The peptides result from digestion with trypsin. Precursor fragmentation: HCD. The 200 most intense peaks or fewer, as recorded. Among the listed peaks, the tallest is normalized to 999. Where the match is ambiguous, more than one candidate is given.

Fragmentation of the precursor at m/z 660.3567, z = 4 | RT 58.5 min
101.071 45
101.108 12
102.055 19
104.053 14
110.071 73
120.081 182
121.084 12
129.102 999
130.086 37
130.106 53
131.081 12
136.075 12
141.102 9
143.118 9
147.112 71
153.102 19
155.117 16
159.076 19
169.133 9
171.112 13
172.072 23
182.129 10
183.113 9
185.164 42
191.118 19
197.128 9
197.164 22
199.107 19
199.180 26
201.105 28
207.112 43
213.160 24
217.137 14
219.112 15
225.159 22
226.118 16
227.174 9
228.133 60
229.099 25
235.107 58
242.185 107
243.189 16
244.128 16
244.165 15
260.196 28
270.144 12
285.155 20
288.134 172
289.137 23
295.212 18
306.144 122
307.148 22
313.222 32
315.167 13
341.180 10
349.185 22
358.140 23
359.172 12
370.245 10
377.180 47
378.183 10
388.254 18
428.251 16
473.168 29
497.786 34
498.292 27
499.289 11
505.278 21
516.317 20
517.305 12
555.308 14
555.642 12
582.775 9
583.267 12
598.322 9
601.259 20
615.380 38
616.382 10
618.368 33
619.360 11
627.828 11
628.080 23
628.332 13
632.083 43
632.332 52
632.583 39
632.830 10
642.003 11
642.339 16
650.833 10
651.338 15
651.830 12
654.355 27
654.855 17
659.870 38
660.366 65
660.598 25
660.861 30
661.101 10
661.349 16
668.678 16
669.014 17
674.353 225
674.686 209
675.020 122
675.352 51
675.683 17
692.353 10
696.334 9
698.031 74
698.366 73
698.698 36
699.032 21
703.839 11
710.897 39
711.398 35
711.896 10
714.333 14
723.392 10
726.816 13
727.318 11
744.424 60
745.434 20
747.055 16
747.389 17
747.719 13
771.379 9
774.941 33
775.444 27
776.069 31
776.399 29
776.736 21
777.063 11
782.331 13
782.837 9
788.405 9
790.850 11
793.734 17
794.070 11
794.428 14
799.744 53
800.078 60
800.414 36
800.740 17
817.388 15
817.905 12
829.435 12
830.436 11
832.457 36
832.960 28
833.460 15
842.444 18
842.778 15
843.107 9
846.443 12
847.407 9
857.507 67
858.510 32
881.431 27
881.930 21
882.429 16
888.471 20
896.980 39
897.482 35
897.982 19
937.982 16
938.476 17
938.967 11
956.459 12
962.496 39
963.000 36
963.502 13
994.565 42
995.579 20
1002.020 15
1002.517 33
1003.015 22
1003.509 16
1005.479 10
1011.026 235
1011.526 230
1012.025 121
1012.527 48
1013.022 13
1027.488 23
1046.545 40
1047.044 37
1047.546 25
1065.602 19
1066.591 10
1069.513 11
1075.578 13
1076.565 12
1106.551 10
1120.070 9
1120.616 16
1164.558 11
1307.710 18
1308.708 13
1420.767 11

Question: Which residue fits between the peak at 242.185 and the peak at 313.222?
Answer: The observed gap, 71.037, agrees with the residue mass of alanine (A), 71.037.

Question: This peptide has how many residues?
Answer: The peptide is 23 residues long.

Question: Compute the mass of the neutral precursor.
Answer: 2637.398 Da = 4 × (m/z − 1.00728).

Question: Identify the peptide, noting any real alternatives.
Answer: LKASFAPMEDKLNQAHLEVQQLK [99%]

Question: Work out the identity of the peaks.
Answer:
mz,ion
129.102,y1-H2O
1011.026,y17(2+)
1011.526,y17(2+)+i
674.353,y17(3+)
674.686,y17(3+)+i
120.081,imm. F
288.134,int ASF-H2O
306.144,int ASF
675.020,y17(3+)+2i
1012.025,y17(2+)+2i
242.185,b2
698.031,y18(3+)
110.071,imm. H
698.366,y18(3+)+i
147.112,y1
857.507,y7
744.424,y6
228.133,int LN
800.078,y21(3+)+i
235.107,int SF
130.106,y1-H2O+i
799.744,y21(3+)
632.332,b17(3+)
675.352,y17(3+)+3i
1012.527,y17(2+)+3i
377.180,int ASFA
101.071,imm. Q
632.083,y22(4+)
207.112,int SF-CO
994.565,y8
1046.545,y18(2+)
962.496,y16(2+)
710.897,y12(2+)
896.980,y15(2+)
615.380,y5
130.086,y1-NH3
1047.044,y18(2+)+i
698.698,y18(3+)+2i
800.414,y21(3+)+2i
963.000,y16(2+)+i
832.457,y14(2+)
711.398,y12(2+)+i
897.482,y15(2+)+i
497.786,y8(2+)
1002.517,y17-NH3(2+)
774.941,y13(2+)
313.222,b3
858.510,y7+i
776.069,y20(3+)
473.168,int PMED
776.399,y20(3+)+i
260.196,y2
201.105,int PM-CO
832.960,y14(2+)+i
775.444,y13(2+)+i
654.355,y11(2+)
498.292,y8(2+)+i
229.099,int PM
1047.546,y18(2+)+2i
289.137,int ASF-H2O+i
358.140,int PME
307.148,int ASF+i
1003.015,y17-NH3(2+)+i
225.159,b2-NH3
699.032,y18(3+)+3i
776.736,y20(3+)+2i
745.434,y6+i
601.259,int PMEDK
516.317,y4
888.471,y15-NH3(2+)
897.982,y15(2+)+2i
1065.602,y9
191.118,int FA-CO
159.076,int AS
102.055,imm. E
842.444,y22(3+)
388.254,y3
295.212,b3-H2O
1307.710,y11
654.855,y11(2+)+i
793.734,b21(3+)
747.389,y19(3+)+i
244.128,int DK
1003.509,y17-NH3(2+)+2i
642.339,y16(3+)+i
243.189,b2+i
747.055,y19(3+)
1002.020,y17-H2O(2+)
833.460,y14(2+)+2i
219.112,int FA
842.778,y22(3+)+i
104.053,imm. M
555.308,y14(3+)
963.502,y16(2+)+2i
1308.708,y11+i
747.719,y19(3+)+2i
101.108,imm. K
121.084,imm. F+i
131.081,int AS-CO
555.642,y14(3+)+i
642.003,y16(3+)
794.070,b21(3+)+i
499.289,y4-NH3
616.382,y5+i
378.183,int ASFA+i
370.245,y3-H2O
711.896,y12(2+)+2i
1120.070,y19(2+)
843.107,y22(3+)+2i
598.322,y15(3+)